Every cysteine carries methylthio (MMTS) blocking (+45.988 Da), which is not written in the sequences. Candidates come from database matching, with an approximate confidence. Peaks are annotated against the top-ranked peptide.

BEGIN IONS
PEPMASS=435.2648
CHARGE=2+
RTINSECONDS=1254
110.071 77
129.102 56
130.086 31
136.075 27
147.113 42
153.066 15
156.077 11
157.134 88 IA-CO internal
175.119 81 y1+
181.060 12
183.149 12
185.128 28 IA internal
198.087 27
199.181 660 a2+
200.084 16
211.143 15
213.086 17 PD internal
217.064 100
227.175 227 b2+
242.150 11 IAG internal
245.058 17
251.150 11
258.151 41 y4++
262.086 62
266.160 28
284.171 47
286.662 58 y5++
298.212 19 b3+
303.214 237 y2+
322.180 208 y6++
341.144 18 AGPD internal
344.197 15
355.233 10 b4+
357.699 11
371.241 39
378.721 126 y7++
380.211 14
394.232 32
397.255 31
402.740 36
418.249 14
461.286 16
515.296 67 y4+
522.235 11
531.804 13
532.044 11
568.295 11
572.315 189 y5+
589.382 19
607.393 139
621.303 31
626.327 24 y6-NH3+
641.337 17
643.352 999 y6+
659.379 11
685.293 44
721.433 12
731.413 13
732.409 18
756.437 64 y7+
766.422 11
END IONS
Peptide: LIAGPDKR
Est. probability: 99%
Chemical formula: C38H68N12O11 | Calculated monoisotopic mass: 868.5131 Da | Matched intensity: 73% | Backbone bonds with an ion: 6 of 7 | Precursor neutral mass: 868.515 Da

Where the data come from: The sample under study is from Rattus norvegicus. Recorded for this sample: strain: BXH6 recombinant inbred; material: liver; genotype: wild type. The proteins underwent trypsin digestion. Instrument used: Orbitrap Exploris 480. Fragmentation used: HCD.